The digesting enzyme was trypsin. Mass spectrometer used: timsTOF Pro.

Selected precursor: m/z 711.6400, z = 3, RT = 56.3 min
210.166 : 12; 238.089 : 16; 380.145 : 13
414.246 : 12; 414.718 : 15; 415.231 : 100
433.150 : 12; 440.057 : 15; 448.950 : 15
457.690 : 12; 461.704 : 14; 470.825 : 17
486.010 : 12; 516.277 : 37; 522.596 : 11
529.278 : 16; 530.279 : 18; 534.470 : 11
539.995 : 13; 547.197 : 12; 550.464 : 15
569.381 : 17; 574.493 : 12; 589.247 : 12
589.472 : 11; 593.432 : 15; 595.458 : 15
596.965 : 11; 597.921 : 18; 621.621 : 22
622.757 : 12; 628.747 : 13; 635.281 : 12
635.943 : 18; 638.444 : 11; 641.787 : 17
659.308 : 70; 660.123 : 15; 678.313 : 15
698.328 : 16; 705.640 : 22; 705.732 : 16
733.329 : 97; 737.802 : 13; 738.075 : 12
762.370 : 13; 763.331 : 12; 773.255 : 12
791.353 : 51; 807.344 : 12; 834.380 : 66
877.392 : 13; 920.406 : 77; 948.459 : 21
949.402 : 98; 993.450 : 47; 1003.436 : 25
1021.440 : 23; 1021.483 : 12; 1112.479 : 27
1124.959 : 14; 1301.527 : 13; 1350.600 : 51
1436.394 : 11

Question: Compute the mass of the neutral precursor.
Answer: 2131.898 Da = 3 × (m/z − 1.00728).

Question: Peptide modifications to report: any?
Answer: Yes, namely carbamidomethylation on C13.

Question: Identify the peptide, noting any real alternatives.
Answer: KVWDMMETYDTGC[Carbamidomethyl]TPGGGK
Probability correct: 99%

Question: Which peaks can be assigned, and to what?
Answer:
y5 415.231
y10 949.402
y8 733.329
b7 920.406
y9 834.380
b6 791.353
a8 993.450
y6 516.277
y11 1112.479
b8-H2O 1003.436
b8 1021.440
prec-H2O^3 705.640
b4 529.278
internal TYD 380.145
internal WDM 433.150
b3 414.246

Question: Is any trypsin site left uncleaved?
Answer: 1 missed, following K1.

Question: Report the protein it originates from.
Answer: Complement C3-like (LOC116042833, A0A8C9X3F2, Sander lucioperca), residues 612 to 630.

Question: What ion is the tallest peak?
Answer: You are looking at y5 at m/z 415.231, which corresponds to the last 5 residues (PGGGK), charge 1+.

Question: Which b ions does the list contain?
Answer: b3, b4, b6, b7 and b8.